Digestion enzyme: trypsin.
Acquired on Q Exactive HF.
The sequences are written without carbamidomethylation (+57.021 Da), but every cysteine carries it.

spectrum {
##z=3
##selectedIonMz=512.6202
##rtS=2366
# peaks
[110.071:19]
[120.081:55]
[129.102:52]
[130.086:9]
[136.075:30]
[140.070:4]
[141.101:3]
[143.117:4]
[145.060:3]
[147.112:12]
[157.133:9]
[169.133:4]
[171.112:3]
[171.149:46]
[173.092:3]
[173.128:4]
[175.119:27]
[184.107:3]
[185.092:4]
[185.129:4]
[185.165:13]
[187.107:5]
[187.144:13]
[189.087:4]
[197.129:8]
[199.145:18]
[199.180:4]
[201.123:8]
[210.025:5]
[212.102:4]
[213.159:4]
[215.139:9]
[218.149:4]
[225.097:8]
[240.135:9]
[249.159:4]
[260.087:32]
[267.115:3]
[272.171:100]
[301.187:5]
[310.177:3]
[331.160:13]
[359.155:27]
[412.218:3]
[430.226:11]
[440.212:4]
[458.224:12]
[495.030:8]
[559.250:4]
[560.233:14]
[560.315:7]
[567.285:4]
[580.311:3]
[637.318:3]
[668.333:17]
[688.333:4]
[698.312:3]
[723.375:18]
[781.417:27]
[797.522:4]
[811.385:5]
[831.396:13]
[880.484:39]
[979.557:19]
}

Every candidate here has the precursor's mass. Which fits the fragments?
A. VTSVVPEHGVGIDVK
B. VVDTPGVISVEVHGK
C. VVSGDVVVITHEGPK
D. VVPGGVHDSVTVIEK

(C)
Counting the matched b and y ions gives 2 for A, 2 for B, 10 for C and 2 for D.

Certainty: almost certain
Ions assigned:
147.112: y1+
301.187: y3+
430.226: y4+
567.285: y5+
668.333: y6+
781.417: y7+
880.484: y8+
979.557: y9+
199.145: b2+
458.224: b5+
129.102: y1-H2O+
130.086: y1-NH3+
412.218: y4-H2O+
440.212: b5-H2O+
171.149: a2+
260.087: internal-SGD
359.155: internal-VSGD
110.071: imm H